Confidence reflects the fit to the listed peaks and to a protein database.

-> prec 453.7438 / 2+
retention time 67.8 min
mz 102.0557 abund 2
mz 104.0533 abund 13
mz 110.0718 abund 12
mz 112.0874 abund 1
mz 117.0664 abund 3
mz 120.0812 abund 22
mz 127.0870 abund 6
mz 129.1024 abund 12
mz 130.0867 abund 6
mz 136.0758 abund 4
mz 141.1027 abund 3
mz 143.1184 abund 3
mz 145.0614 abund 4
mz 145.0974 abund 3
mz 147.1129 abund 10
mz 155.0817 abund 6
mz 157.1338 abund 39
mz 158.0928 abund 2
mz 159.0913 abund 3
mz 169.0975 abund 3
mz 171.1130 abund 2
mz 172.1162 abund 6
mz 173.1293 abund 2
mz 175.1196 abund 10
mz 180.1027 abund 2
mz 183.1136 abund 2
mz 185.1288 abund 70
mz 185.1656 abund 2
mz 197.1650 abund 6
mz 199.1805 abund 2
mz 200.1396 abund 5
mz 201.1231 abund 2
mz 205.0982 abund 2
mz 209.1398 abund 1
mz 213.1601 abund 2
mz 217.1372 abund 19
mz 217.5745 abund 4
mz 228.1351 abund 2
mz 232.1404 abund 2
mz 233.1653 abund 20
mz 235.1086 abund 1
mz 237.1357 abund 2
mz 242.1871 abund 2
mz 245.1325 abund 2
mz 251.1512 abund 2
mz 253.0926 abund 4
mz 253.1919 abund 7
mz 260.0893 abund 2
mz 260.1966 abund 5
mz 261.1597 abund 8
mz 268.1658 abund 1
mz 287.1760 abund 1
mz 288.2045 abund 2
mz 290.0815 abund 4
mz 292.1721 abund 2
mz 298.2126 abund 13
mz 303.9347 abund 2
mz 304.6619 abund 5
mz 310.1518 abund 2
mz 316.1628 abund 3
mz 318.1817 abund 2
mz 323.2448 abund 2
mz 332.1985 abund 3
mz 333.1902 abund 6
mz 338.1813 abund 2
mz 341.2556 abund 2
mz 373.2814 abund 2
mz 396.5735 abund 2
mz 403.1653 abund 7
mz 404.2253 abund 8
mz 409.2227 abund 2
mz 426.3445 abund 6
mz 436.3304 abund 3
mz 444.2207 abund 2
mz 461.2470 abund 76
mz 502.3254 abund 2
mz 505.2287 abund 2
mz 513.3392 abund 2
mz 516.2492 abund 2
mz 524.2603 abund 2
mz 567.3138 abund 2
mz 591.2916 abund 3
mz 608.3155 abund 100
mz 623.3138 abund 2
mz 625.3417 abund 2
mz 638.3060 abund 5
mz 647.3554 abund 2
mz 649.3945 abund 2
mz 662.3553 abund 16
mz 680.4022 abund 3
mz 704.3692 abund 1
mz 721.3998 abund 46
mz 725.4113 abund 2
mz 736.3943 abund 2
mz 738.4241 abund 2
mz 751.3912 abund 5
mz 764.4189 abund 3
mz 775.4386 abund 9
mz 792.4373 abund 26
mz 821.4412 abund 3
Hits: {"MLC(cam)EILK": 0.90}
Modified residues: carbamidomethylation on C3; Theoretical neutral mass: 905.4714 Da; Mass error: +1.8 ppm; Share of listed intensity explained: 13%; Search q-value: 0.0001; Taxon: Mus musculus; Stretches of unproven order: none
Peaks accounted for: imm E at 102.06, imm M at 104.05, y1-H2O at 129.10, y1-NH3 at 130.09, y1 at 147.11, a2 at 217.14, y2-H2O at 242.19, b2 at 245.13, y2 at 260.20, y3 at 373.28, y4 at 502.33, y5 at 662.36, y6 at 775.44
Probably mixed in: IAIFGATGR/2 at m/z 453.26, with y1 at 175.12, b2 at 185.13, y2 at 232.14, b3 at 298.21, y3 at 333.19, y4 at 404.23, y5 at 461.25, y6 at 608.32, y7 at 721.40, y8 at 792.44

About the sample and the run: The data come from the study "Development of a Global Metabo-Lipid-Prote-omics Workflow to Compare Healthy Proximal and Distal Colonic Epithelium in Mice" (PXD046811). Organism: Mus musculus. Sample conditions: genotype: wild type; health: healthy. Digestion of the proteins employed trypsin. Fragmentation was carried out by HCD, with Q Exactive HF-X as the instrument.